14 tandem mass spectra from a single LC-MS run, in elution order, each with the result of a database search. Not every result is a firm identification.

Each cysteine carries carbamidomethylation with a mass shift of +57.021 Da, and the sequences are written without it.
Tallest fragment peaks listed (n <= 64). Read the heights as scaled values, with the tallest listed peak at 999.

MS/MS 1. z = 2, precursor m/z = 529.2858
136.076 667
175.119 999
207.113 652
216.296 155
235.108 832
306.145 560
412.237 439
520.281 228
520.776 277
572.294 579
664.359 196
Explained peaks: 175.119 is y1 +R; 412.237 is y8^2; 235.108 is b2 +YA; 306.145 is b3 +A; 664.359 is y6-17; 207.113 is a2; 520.281 is p-18^2; 520.776 is p-17^2; 136.076 is imm(Y)
Best match: YAAAAAAHRR (prob. 60%)
Neutral mass: 1056.557 Da

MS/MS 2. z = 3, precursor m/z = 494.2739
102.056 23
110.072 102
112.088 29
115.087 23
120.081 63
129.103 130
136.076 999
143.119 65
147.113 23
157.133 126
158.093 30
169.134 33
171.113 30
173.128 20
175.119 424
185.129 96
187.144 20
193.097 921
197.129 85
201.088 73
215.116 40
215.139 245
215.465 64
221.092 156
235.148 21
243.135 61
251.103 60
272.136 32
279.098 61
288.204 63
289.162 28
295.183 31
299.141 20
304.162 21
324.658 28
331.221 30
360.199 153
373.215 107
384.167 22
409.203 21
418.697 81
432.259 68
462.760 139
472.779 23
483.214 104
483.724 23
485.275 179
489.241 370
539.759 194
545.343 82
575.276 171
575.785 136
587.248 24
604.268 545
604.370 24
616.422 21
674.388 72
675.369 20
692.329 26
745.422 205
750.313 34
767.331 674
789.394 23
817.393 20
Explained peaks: none
Best match: no reliable match
Neutral mass: 1479.800 Da

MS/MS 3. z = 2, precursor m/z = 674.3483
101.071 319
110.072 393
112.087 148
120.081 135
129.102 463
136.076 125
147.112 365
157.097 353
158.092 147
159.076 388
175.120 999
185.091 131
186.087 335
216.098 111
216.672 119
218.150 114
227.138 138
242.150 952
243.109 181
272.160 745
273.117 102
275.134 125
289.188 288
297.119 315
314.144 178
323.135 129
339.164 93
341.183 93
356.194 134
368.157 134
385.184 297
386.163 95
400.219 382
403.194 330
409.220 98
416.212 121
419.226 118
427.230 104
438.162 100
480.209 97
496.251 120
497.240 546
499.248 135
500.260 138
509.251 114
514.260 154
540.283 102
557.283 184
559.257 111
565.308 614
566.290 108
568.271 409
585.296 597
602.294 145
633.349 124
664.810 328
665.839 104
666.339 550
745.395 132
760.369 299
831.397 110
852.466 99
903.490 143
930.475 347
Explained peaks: none
Best match: no confident match
Neutral mass: 1346.682 Da

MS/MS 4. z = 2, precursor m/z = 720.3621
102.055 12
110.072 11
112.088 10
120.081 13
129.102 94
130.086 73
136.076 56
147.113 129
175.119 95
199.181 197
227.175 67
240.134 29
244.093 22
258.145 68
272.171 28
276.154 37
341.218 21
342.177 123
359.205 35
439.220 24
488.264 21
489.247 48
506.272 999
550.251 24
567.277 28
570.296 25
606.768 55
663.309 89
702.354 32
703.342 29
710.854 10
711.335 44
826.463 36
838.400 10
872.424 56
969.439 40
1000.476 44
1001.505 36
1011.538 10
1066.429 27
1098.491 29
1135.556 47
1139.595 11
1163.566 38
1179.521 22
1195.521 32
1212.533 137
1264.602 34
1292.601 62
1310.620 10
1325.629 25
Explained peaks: none
Best match: no peptide assigned
Neutral mass: 1438.710 Da

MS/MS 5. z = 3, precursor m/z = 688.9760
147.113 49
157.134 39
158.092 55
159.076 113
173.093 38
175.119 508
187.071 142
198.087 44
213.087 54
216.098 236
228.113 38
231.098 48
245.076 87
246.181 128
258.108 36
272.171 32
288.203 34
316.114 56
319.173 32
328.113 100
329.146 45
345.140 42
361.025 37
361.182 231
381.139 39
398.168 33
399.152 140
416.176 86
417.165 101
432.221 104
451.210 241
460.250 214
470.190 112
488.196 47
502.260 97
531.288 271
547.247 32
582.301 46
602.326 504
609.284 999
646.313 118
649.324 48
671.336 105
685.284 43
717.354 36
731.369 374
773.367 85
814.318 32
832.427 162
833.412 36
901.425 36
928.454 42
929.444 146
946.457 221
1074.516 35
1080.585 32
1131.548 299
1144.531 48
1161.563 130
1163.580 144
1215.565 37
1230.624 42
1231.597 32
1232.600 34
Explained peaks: none
Best match: not identified
Neutral mass: 2063.906 Da

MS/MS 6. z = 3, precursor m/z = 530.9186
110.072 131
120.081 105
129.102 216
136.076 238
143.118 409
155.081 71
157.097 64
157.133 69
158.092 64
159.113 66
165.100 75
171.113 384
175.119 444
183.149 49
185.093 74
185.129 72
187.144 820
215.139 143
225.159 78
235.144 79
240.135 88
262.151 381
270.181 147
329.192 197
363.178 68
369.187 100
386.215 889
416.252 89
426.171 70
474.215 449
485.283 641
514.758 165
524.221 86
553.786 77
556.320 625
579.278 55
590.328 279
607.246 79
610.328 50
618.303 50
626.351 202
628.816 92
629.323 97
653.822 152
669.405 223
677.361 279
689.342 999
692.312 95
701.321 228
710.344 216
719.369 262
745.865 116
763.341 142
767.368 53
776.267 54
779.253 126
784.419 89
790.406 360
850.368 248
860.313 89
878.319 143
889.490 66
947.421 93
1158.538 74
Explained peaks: none
Best match: not identified
Neutral mass: 1589.734 Da
Seems to contain ions of: IPSGVEDGMR/2 at m/z 530.76, with 175.119 is y1; 363.178 is y3; 607.246 is y5; 763.341 is y7; 850.368 is y8; 947.421 is y9

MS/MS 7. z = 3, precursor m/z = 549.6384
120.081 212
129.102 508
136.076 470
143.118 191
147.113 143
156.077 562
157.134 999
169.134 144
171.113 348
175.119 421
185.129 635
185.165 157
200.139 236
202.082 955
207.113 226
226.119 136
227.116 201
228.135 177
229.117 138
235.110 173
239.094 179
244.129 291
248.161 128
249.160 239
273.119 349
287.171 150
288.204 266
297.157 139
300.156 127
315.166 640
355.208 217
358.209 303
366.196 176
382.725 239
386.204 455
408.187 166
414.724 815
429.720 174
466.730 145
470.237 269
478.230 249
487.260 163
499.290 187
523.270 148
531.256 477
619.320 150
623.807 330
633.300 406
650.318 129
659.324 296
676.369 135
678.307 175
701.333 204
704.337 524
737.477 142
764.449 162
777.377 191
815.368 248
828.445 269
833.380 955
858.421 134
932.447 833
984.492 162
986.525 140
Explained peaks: none
Best match: unidentified
Neutral mass: 1645.893 Da

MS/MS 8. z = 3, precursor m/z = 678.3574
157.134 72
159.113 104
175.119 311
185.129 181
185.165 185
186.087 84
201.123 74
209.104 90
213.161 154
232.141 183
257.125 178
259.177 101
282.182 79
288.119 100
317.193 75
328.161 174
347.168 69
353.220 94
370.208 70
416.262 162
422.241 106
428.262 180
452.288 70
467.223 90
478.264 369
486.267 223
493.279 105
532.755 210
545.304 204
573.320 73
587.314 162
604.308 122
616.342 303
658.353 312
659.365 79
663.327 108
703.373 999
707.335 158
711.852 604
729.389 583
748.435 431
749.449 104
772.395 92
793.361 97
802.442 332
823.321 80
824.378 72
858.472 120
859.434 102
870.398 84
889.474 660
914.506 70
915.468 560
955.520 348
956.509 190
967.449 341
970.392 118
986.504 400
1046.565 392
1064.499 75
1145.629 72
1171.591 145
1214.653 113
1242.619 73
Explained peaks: none
Best match: none found
Neutral mass: 2032.050 Da
Seems to contain ions of: YMHNYNFPPYSTGETGR/3 at m/z 678.63, with 175.119 is y1; 232.141 is y2; 707.335 is y7; 823.321 is b6; 870.398 is y8; 967.449 is y9; 970.392 is b7; 1064.499 is y10

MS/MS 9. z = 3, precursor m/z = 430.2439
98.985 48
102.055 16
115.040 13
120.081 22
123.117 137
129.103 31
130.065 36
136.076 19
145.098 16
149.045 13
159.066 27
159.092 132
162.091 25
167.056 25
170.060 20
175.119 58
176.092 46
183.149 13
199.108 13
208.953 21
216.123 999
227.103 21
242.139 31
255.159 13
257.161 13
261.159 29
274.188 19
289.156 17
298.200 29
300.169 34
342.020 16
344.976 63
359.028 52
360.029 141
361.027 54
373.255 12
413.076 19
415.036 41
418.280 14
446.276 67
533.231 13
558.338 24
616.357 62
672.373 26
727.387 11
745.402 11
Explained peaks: none
Best match: none found
Neutral mass: 1287.710 Da

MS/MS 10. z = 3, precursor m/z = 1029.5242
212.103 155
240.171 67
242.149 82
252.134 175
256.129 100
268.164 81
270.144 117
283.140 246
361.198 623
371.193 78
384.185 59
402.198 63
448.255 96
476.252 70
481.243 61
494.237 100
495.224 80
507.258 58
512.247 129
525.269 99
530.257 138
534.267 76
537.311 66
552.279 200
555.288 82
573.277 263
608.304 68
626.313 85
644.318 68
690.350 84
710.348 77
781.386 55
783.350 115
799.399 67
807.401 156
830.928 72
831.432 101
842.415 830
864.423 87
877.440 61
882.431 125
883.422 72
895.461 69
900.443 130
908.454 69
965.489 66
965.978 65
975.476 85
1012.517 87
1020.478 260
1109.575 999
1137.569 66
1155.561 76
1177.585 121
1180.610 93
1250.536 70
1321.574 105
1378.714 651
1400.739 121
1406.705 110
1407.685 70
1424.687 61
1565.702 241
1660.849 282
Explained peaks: none
Best match: unassigned
Neutral mass: 3085.551 Da

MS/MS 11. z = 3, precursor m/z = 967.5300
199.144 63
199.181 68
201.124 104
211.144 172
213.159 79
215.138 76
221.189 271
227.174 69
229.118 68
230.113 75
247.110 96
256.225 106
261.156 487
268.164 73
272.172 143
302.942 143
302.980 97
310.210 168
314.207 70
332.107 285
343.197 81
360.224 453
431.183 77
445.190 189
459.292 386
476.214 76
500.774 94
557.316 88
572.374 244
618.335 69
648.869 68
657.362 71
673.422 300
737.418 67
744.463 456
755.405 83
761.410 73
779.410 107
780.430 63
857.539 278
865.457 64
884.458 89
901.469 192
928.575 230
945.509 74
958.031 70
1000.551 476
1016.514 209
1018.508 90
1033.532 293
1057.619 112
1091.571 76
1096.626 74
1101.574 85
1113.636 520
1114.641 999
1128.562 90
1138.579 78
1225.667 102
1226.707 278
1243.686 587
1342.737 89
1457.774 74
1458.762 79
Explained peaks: none
Best match: none found
Neutral mass: 2899.568 Da
Seems to contain ions of: VM(+15.99)QTSKPLVIISEDVEGEALATLVVNK/3 at m/z 967.20, with 247.110 is b2; 261.156 is y2; 360.224 is y3; 459.292 is y4; 476.214 is b4; 572.374 is y5; 673.422 is y6; 744.463 is y7; 857.539 is y8; 1000.551 is b9; 1057.619 is y10; 1113.636 is b10; 1114.641 is y11; 1243.686 is y12

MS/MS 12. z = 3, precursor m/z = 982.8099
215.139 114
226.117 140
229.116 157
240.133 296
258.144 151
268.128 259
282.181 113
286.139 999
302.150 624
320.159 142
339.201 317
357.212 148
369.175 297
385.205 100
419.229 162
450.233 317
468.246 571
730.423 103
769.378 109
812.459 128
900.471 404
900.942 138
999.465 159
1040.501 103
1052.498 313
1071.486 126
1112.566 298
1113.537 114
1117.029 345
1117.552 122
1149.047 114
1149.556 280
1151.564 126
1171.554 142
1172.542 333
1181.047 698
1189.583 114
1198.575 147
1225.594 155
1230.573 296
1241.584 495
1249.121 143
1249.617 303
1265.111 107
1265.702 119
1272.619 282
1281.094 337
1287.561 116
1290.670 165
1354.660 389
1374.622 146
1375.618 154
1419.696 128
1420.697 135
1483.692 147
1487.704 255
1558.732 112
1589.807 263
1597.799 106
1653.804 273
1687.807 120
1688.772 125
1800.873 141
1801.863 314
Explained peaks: none
Best match: unassigned
Neutral mass: 2945.408 Da

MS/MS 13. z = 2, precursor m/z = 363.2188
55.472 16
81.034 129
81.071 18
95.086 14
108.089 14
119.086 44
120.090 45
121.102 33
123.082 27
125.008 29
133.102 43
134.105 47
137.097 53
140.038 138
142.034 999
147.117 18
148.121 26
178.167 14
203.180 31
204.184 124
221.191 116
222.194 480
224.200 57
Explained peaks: none
Best match: none found
Neutral mass: 724.423 Da

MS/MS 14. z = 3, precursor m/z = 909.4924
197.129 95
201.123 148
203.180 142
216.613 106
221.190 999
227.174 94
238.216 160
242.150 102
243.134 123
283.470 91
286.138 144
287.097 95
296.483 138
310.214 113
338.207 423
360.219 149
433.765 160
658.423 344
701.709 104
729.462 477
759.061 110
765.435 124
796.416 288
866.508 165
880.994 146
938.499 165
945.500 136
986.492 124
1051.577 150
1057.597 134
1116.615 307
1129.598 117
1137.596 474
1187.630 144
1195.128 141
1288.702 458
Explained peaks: none
Best match: not identified
Neutral mass: 2725.455 Da

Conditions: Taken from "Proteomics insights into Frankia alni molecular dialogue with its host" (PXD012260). The sample was sourced from Frankia alni ACN14a. Proteomic profiling of the nitrogen-fixing actinobacterium Frankia alni ACN14a to define proteins involved in its molecular dialogue with its actinorhizal plant host. The sample: strain: ACN14a. Peptides were produced with trypsin as the protease. The measurements were made on Q Exactive.